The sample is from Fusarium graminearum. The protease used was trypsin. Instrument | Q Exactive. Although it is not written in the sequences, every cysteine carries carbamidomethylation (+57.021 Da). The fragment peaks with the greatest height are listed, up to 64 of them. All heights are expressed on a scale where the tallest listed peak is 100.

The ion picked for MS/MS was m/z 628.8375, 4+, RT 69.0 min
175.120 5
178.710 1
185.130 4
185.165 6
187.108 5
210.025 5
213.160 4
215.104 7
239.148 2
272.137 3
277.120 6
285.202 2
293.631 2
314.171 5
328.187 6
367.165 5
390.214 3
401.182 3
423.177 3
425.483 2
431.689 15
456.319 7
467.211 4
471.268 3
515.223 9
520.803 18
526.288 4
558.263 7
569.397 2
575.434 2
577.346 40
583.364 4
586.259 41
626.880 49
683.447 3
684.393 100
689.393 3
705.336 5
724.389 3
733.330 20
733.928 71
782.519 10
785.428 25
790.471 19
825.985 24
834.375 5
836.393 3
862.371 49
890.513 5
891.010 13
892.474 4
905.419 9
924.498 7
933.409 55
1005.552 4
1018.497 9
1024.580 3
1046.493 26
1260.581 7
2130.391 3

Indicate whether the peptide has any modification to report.
None to report.

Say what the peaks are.
m/z 175.120: y1
m/z 390.214: y4
m/z 785.428: y9
m/z 471.268: y10^2+
m/z 520.803: y11^2+
m/z 577.346: y12^2+
m/z 626.880: y13^2+
m/z 684.393: y14^2+
m/z 733.928: y15^2+
m/z 790.471: y16^2+
m/z 825.985: y17^2+
m/z 890.513: y18^2+
m/z 272.137: b2
m/z 401.182: b3
m/z 515.223: b4
m/z 586.259: b5
m/z 293.631: b5^2+
m/z 733.330: b6
m/z 367.165: b6^2+
m/z 862.371: b7
m/z 431.689: b7^2+
m/z 933.409: b8
m/z 467.211: b8^2+
m/z 1046.493: b9
m/z 1260.581: b11
m/z 924.498: y10-NH3
m/z 423.177: b7-NH3^2+
m/z 558.263: a5
m/z 705.336: a6
m/z 834.375: a7
m/z 905.419: a8
m/z 1018.497: a9
m/z 185.130: internal AL
m/z 185.165: internal LV-CO
m/z 187.108: internal VD-CO
m/z 213.160: internal LV
m/z 215.104: internal VD
m/z 277.120: internal FE
m/z 314.171: internal EAL
m/z 328.187: internal LVD

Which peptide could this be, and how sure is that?
RDENAFEALVDVIVRPAAGVGGTR
Confidence: 0.99

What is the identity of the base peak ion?
m/z 684.393 corresponds to y14^2+, i.e. the last 14 residues (DVIVRPAAGVGGTR), charge 2+.

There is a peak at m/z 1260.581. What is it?
Assignment for m/z 1260.581: b11, i.e. the first 11 residues (RDENAFEALVD), charge 1+.

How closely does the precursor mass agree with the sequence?
The calculated m/z equals 628.8371; accordingly, the error equals +0.6 ppm.

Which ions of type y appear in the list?
y1, y4, y9, y10, y11, y12, y13, y14, y15, y16, y17 and y18.